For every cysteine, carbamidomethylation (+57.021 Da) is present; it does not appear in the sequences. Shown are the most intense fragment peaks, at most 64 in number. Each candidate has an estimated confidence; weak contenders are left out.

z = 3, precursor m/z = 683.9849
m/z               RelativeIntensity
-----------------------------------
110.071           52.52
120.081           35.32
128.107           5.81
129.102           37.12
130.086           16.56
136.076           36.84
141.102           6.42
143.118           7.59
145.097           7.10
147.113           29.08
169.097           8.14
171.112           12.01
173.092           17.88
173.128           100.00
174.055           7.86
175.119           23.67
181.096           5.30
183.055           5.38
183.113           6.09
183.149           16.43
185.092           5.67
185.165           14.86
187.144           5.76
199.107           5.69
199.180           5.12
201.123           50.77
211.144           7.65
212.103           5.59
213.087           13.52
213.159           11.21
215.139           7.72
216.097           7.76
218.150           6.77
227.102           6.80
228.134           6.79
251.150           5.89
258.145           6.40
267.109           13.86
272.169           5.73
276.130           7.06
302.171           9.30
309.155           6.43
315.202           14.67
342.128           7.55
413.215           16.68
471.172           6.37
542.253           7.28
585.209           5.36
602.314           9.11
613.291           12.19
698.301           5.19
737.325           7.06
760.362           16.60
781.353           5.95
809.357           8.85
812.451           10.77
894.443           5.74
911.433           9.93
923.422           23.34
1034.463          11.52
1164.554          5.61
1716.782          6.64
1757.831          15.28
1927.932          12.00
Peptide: TVTPDEENLQYFAEHEK
Posterior probability: 0.99
Calculated monoisotopic mass: 2048.9327 Da | Error: +0.1 ppm | Cleavages seen: 9 of 16 | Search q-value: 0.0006 | Measured neutral mass: 2048.933 Da
Fragment matches:
147.11: y1
413.22: y3
542.25: y4
613.29: y5
760.36: y6
923.42: y7
1164.55: y9
201.12: b2
302.17: b3
129.10: y1-18
130.09: y1-17
258.15: y2-18
1034.46: y8-17
183.11: b2-18
173.13: a2
171.11: internal TP-28
181.10: internal TP-18
185.09: internal PD-28
199.11: internal TP
213.09: internal PD
228.13: internal NL
267.11: internal EH
342.13: internal PDE
471.17: internal PDEE
698.30: internal PDEENL
110.07: imm H
120.08: imm F
136.08: imm Y

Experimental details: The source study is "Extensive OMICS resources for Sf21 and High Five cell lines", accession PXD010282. Organisms in this study: Spodoptera frugiperda and Trichoplusia ni. Experimental condition: strain: Sf21; material: cells; extract: tryptic peptides, high pH reversed-phase prefractionated; method: MaxQuant Andromeda peak list, HCD FTMS. Enzyme used for proteolysis: trypsin. Fragments with a clear isotope pattern were recalculated as singly charged ions.